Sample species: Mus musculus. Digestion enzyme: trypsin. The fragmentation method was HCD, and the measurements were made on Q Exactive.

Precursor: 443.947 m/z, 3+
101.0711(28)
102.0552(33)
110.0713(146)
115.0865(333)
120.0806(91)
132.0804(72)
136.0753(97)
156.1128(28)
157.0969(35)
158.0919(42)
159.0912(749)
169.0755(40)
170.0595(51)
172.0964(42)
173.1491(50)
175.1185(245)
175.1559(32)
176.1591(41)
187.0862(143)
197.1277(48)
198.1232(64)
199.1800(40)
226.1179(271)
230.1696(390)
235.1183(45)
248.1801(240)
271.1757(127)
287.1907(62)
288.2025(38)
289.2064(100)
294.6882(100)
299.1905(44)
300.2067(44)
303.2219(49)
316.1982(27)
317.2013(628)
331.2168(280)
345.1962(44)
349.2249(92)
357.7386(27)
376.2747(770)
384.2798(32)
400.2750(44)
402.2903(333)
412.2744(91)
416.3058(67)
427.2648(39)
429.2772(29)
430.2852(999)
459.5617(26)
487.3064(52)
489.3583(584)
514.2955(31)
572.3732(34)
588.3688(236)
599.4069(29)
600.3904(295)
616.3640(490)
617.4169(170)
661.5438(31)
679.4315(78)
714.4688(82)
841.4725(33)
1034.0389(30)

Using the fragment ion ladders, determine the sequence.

At charge 3+, a precursor m/z of 443.947 gives a neutral mass of 1328.819 Da.

The y ions, taken from the C-terminus, build up from water plus a proton (19.018):
y1 376.2747: +357.2569 = K(+229.16)
y2 489.3583: +113.0836 = L/I
y3 617.4169: +128.0586 = Q
y4 714.4688: +97.0519 = P
Delta mass, final y ion to intact peptide (MH+): 615.36 = residues not identified by this step

With a proton (1.007) as the starting point, the b ladder from the N-terminus reads:
b1 317.2013: +316.1940 = S with the terminal +229.16
b2 430.2852: +113.0839 = L/I
b3 616.3640: +186.0788 = W
b5 841.4725: +225.1085 = tentatively P + Q, order unknown
From the last b ion to the whole peptide (MH+, less water): 470.34 = tentatively K(+229.16) + L/I, order unknown

Calculated mass 1328.822 Da; matched peptide (+229.16)-SLWPQIK(+229.16). Telling L from I takes more than these masses.

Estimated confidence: 99%
Marked peaks: 101.0711 imm Q | 159.0912 imm W | 198.1232 int(PQ-CO) | 226.1179 int(PQ) | 230.1696 intact tag | 289.2064 a1 | 317.2013 b1 | 349.2249 y4-NH3²⁺ | 357.7386 y4²⁺ | 376.2747 y1 | 402.2903 a2 | 412.2744 b2-H2O | 430.2852 b2 | 489.3583 y2 | 588.3688 a3 | 599.4069 y3-H2O | 600.3904 y3-NH3 | 616.3640 b3 | 617.4169 y3 | 714.4688 y4 | 841.4725 b5